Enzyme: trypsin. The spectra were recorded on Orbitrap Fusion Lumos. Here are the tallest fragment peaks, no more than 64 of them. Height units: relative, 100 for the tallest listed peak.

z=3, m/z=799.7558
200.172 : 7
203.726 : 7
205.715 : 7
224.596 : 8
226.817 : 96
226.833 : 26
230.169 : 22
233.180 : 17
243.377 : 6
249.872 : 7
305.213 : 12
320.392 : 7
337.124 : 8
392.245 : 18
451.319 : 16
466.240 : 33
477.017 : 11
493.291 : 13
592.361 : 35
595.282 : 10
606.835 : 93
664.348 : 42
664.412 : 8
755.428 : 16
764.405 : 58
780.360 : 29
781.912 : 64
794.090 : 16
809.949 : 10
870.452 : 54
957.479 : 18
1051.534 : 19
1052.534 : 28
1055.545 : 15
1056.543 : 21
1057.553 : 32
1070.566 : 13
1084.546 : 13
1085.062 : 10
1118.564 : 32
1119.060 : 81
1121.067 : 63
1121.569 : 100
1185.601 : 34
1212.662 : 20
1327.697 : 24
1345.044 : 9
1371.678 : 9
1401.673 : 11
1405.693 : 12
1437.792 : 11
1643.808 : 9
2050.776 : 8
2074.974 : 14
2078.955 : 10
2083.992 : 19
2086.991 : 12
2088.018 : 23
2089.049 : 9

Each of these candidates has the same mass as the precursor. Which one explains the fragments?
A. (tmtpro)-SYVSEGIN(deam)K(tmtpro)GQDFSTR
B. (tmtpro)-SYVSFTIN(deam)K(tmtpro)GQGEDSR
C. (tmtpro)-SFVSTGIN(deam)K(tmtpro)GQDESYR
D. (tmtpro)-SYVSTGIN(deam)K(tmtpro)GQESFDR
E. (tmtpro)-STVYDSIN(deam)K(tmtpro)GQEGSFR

(tmtpro)-STVYDSIN(deam)K(tmtpro)GQEGSFR, labeled E.

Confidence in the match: high
Assignments: [(606.835, "y8^2"), (764.405, "y11^2"), (870.452, "b5"), (664.348, "y9^2"), (592.361, "b3"), (1185.601, "b8"), (466.240, "y4"), (780.360, "y7"), (1327.697, "y9"), (1212.662, "y8"), (957.479, "b6"), (392.245, "b1"), (755.428, "b4"), (1070.566, "b7"), (493.291, "b2"), (305.213, "intact tag"), (595.282, "y5")]